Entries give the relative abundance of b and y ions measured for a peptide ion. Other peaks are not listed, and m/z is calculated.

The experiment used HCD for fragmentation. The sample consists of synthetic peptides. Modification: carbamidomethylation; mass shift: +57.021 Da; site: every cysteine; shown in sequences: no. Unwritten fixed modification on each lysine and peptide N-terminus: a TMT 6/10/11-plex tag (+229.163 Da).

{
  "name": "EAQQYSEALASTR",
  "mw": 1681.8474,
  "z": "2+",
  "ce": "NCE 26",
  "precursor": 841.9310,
  "msms": [[175.119, 48, "y1"], [276.167, 13, "y2"], [359.213, 100, "b1"], [363.199, 17, "y3"], [430.250, 52, "b2"], [434.236, 23, "y4"], [547.320, 11, "y5"], [558.308, 45, "b3"], [618.357, 58, "y6"], [686.367, 42, "b4"], [747.400, 9, "y7"], [834.432, 54, "y8"], [849.430, 26, "b5"], [936.462, 11, "b6"], [997.495, 28, "y9"], [1065.505, 33, "b7"], [1125.553, 22, "y10"], [1136.542, 21, "b8"], [1249.626, 19, "b9"], [1253.612, 21, "y11"], [1320.663, 18, "b10"], [1324.649, 38, "y12"], [1407.695, 6, "b11"], [1508.743, 5, "b12"]]
}

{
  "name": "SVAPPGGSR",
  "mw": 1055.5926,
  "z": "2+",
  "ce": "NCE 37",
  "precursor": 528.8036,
  "msms": [[175.119, 63, "y1"], [317.202, 22, "b1"], [416.271, 36, "b2"], [473.247, 8, "y5"], [487.308, 100, "b3"], [570.299, 42, "y6"], [641.337, 35, "y7"], [738.435, 8, "b6"], [740.405, 23, "y8"], [795.456, 10, "b7"], [882.488, 22, "b8"]]
}

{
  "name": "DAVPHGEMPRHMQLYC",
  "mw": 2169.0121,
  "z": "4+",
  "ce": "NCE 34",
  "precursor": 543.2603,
  "msms": [[179.048, 100, "y1"], [342.112, 18, "y2"], [345.197, 33, "b1"], [375.211, 14, "b5^2"], [403.722, 9, "b6^2"], [416.234, 20, "b2"], [440.562, 2, "b10^3"], [468.243, 16, "b7^2"], [486.249, 15, "b11^3"], [515.303, 61, "b3"], [529.929, 19, "b12^3"], [533.763, 4, "b8^2"], [572.615, 81, "b13^3"], [610.310, 9, "b14^3"], [612.355, 7, "b4"], [660.340, 9, "b10^2"], [728.870, 11, "b11^2"], [749.414, 3, "b5"], [794.390, 12, "b12^2"], [858.419, 14, "b13^2"]]
}

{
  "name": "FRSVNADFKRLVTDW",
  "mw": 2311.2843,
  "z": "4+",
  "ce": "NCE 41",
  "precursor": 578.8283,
  "msms": [[205.097, 28, "y1"], [267.173, 26, "b2^2"], [310.690, 6, "b3^2"], [320.124, 15, "y2"], [360.224, 2, "b4^2"], [377.239, 9, "b1"], [417.245, 13, "b5^2"], [421.172, 1, "y3"], [452.764, 9, "b6^2"], [508.629, 20, "b9^3"], [510.277, 100, "b7^2"], [560.663, 2, "b10^3"], [573.845, 2, "y7^2"], [583.811, 4, "b8^2"], [598.358, 5, "b11^3"], [646.025, 7, "y14^3"], [647.379, 35, "y8^2"], [665.063, 4, "b13^3"], [703.405, 7, "b14^3"], [704.893, 11, "y9^2"], [740.411, 8, "y10^2"], [762.440, 4, "b9^2"], [789.425, 6, "y6"], [797.433, 14, "y11^2"], [846.967, 5, "y12^2"], [890.483, 4, "y13^2"], [968.534, 2, "y14^2"], [1019.547, 5, "b7"]]
}

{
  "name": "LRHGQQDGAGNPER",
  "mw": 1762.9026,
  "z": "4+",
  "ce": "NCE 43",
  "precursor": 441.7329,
  "msms": [[175.119, 82, "y1"], [201.111, 39, "y3^2"], [212.810, 2, "b3^3"], [231.817, 2, "b4^3"], [250.181, 4, "b2^2"], [274.503, 7, "b5^3"], [304.162, 35, "y2"], [318.711, 7, "b3^2"], [343.254, 6, "b1"], [347.222, 25, "b4^2"], [355.531, 4, "b7^3"], [401.214, 100, "y3"], [411.251, 43, "b5^2"], [475.280, 24, "b6^2"], [499.355, 8, "b2"], [515.257, 11, "y4"], [532.794, 92, "b7^2"], [561.304, 69, "b8^2"], [572.279, 24, "y5"], [596.823, 10, "b9^2"], [625.334, 7, "b10^2"], [643.316, 4, "y6"], [693.436, 2, "b4"], [700.337, 2, "y7"], [821.494, 3, "b5"]]
}

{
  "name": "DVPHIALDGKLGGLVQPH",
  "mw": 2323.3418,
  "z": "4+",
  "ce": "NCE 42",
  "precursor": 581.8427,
  "msms": [[156.077, 55, "y1"], [253.130, 45, "y2"], [339.692, 79, "b4^2"], [345.197, 25, "b1"], [381.188, 1, "y3"], [396.234, 13, "b5^2"], [431.753, 15, "b6^2"], [444.266, 100, "b2"], [488.295, 2, "b7^2"], [502.301, 5, "b10^3"], [541.318, 34, "b3"], [545.808, 3, "b8^2"], [559.003, 2, "b12^3"], [578.010, 4, "b13^3"], [678.377, 19, "b4"], [866.512, 1, "b13^2"]]
}

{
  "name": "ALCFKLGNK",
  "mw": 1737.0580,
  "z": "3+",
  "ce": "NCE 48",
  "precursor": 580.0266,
  "msms": [[301.207, 100, "b1"], [376.276, 34, "y1"], [414.291, 45, "b2"], [490.319, 14, "y2"], [509.345, 4, "y5^2"], [539.828, 7, "b5^2"], [547.340, 52, "y3"], [574.322, 41, "b3"], [582.879, 3, "y6^2"], [624.881, 2, "b7^2"], [660.424, 33, "y4"], [662.894, 3, "y7^2"], [681.902, 2, "b8^2"], [719.436, 4, "y8^2"], [721.390, 15, "b4"]]
}

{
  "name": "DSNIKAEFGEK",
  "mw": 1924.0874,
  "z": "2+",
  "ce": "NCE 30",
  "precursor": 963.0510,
  "msms": [[345.197, 18, "b1"], [376.276, 36, "y1"], [432.229, 5, "b2"], [505.318, 5, "y2"], [508.811, 2, "b5^2"], [544.329, 2, "b6^2"], [546.272, 12, "b3"], [562.340, 17, "y3"], [608.851, 6, "b7^2"], [633.877, 8, "y7^2"], [659.356, 12, "b4"], [682.385, 3, "b8^2"], [690.419, 6, "y8^2"], [709.408, 21, "y4"], [710.895, 2, "b9^2"], [747.440, 6, "y9^2"], [775.417, 8, "b10^2"], [790.956, 100, "y10^2"], [838.451, 11, "y5"], [909.488, 21, "y6"], [1016.614, 18, "b5"], [1087.651, 7, "b6"], [1216.694, 13, "b7"], [1266.746, 10, "y7"], [1363.762, 4, "b8"], [1379.830, 2, "y8"], [1420.784, 2, "b9"], [1549.826, 9, "b10"], [1580.905, 5, "y10"]]
}

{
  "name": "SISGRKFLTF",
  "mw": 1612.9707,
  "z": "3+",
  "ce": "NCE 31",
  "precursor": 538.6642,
  "msms": [[166.086, 8, "y1"], [267.134, 11, "y2"], [317.202, 4, "b1"], [365.724, 5, "b5^2"], [430.286, 5, "b2"], [517.318, 5, "b3"], [549.337, 3, "y7^2"], [574.340, 3, "b4"], [592.853, 5, "y8^2"], [649.395, 10, "y9^2"], [674.429, 2, "b8^2"], [730.441, 100, "b5"], [884.544, 3, "y5"]]
}

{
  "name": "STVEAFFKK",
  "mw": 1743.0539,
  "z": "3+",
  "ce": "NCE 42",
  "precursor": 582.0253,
  "msms": [[317.202, 68, "b1"], [367.270, 11, "y2^2"], [376.276, 100, "y1"], [418.250, 74, "b2"], [440.805, 22, "y3^2"], [514.339, 21, "y4^2"], [517.318, 48, "b3"], [549.857, 46, "y5^2"], [614.379, 25, "y6^2"], [646.361, 96, "b4"], [663.913, 27, "y7^2"], [684.900, 17, "b8^2"], [714.437, 31, "y8^2"], [717.398, 73, "b5"], [733.534, 23, "y2"], [864.466, 46, "b6"], [880.602, 20, "y3"], [1011.535, 19, "b7"], [1027.670, 19, "y4"], [1098.708, 15, "y5"], [1227.750, 14, "y6"]]
}

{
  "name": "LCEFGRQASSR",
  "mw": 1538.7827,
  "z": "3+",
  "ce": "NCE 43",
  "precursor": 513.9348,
  "msms": [[175.119, 100, "y1"], [262.151, 14, "y2"], [343.254, 55, "b1"], [349.183, 36, "y3"], [352.694, 4, "y6^2"], [381.204, 7, "y7^2"], [420.220, 49, "y4"], [454.738, 44, "y8^2"], [496.763, 20, "b6^2"], [503.285, 72, "b2"], [519.260, 9, "y9^2"], [548.279, 50, "y5"], [560.792, 14, "b7^2"], [596.311, 8, "b8^2"], [599.275, 27, "y10^2"], [632.328, 84, "b3"], [639.827, 11, "b9^2"], [683.343, 20, "b10^2"], [779.396, 14, "b4"], [836.417, 12, "b5"]]
}